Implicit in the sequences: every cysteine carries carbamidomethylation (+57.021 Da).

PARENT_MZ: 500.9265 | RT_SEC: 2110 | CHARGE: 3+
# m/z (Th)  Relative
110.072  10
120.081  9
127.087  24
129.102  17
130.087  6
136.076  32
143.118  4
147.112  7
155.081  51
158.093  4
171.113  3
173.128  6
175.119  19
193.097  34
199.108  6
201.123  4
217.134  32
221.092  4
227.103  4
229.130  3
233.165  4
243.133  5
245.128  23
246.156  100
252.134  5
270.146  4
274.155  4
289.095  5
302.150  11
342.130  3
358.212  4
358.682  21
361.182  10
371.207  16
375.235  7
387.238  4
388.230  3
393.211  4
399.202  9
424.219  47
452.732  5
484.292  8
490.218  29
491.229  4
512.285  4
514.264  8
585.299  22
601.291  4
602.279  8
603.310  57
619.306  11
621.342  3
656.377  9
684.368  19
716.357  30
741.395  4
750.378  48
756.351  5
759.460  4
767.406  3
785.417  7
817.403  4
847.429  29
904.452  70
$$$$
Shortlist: {"DRIEAVTPEDVTR": 0.99}
Formula: C62H105N19O24; Bonds covered: 7 of 12; Organism: Myxococcus xanthus; Measured neutral mass: 1499.758 Da; Residues whose order the peaks leave open: D1-E4, E9-D10, V11-T12
What each peak is:
y1	175.119
y3	375.235
y5	619.306
y6	716.357
y6++	358.682
y7	817.403
b4	514.264
b5	585.299
b6	684.368
b7	785.417
b7++	393.211
y1-NH3	158.093
y3-NH3	358.212
y5-H2O	601.291
y5-NH3	602.279
b7-H2O	767.406
a6	656.377

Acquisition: Origin (species): Myxococcus xanthus DK 1622. Sample details: strain: DK1622 derivative. The protease here was trypsin. Measurements were performed with Q Exactive as the instrument.